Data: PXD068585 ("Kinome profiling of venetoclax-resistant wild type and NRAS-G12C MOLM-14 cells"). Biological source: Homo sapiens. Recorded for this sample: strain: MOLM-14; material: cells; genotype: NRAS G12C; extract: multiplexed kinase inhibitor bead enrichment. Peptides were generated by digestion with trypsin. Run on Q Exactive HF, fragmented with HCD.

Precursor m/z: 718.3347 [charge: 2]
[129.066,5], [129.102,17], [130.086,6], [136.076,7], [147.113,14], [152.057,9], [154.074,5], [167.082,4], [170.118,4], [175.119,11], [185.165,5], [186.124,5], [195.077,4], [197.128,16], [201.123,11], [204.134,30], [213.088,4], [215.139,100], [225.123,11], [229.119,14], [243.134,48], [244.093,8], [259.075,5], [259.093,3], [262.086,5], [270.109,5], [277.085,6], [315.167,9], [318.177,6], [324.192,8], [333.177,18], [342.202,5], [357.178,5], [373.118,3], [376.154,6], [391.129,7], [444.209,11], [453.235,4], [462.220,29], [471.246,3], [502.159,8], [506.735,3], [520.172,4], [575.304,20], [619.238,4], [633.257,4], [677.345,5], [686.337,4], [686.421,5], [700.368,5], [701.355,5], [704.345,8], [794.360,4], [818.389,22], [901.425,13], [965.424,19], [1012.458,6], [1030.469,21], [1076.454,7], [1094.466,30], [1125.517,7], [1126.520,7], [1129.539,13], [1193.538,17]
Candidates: {"EIVEM(+15.99)NEIEEGK": "99%"}
Modified residues: oxidation on M5
Formula: C59H98N14O25S
Calculated mass: 1434.6548 Da
Mass error: +0.0 ppm
Share of listed intensity explained: 79%
Backbone bonds with an ion: 10 of 11
Protein: STE20-like serine/threonine-protein kinase (SLK, Q9H2G2)
Species: Homo sapiens
Residues whose order the peaks leave open: E1-I2
Peak annotations:
ion	m/z
y1	147.113
y2	204.134
y3	333.177
y4	462.220
y5	575.304
y6	704.345
y7	818.389
y8	965.424
y9	1094.466
y10	1193.538
b2	243.134
b3	342.202
b4	471.246
y1-H2O	129.102
y1-NH3	130.086
y2-H2O	186.124
y3-H2O	315.167
y4-H2O	444.209
y6-H2O	686.337
y8-CH4SO	901.425
y9-CH4SO	1030.469
y9-H2O	1076.454
y10-CH4SO	1129.539
b2-H2O	225.123
b3-H2O	324.192
b4-H2O	453.235
a2	215.139
internal VE-CO	201.123
internal VE	229.119
internal NE	244.093
internal EM(+15.99)-H2O	259.075
internal EE	259.093
internal M(+15.99)N	262.086
internal EM(+15.99)	277.085
internal NEI	357.178
internal EM(+15.99)N-H2O	373.118
internal VEM(+15.99)	376.154
internal EM(+15.99)N	391.129
internal EM(+15.99)NE	520.172